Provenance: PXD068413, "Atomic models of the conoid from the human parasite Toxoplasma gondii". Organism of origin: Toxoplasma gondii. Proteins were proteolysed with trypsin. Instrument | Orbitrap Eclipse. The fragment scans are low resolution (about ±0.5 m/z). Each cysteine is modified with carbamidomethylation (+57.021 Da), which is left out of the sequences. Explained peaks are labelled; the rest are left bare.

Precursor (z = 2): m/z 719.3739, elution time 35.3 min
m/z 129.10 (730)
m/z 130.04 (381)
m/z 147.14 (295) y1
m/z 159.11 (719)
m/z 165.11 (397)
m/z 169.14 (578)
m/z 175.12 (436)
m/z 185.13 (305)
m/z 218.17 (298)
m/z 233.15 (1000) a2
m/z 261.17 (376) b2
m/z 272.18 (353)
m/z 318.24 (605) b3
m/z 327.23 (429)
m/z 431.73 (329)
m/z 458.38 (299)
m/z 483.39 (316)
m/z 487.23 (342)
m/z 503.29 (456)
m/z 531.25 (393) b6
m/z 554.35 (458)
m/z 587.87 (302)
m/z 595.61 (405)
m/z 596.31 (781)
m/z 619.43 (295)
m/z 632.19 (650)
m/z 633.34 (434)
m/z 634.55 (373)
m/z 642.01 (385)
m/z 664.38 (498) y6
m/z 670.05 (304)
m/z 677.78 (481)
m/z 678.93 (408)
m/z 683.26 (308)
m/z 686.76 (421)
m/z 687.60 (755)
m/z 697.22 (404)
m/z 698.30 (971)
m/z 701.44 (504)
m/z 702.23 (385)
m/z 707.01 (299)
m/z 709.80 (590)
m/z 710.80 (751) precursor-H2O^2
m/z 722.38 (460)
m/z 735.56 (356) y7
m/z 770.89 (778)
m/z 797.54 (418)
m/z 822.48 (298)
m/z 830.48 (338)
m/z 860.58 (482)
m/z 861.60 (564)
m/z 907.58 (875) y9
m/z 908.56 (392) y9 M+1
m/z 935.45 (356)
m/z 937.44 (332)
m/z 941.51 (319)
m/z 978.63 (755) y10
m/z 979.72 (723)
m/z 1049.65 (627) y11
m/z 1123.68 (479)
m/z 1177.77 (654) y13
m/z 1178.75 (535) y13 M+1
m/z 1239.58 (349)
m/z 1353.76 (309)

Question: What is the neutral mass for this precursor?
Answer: (m/z − 1.00728) × 2 = 1436.733 Da.

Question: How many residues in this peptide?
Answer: Residue count: 15.

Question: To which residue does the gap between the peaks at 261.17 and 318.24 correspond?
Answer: gap=57.07; residue=glycine (G); residue mass=57.02

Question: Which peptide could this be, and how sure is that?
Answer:
- M[+15.9949]IGAAATAAGPTYVK	99%

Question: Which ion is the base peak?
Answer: That peak, m/z 233.15, is a2: the first 2 residues (MI), charge 1+, minus CO.

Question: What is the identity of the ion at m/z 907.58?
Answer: Peak at m/z 907.58, assigned y9: the last 9 residues (TAAGPTYVK), charge 1+.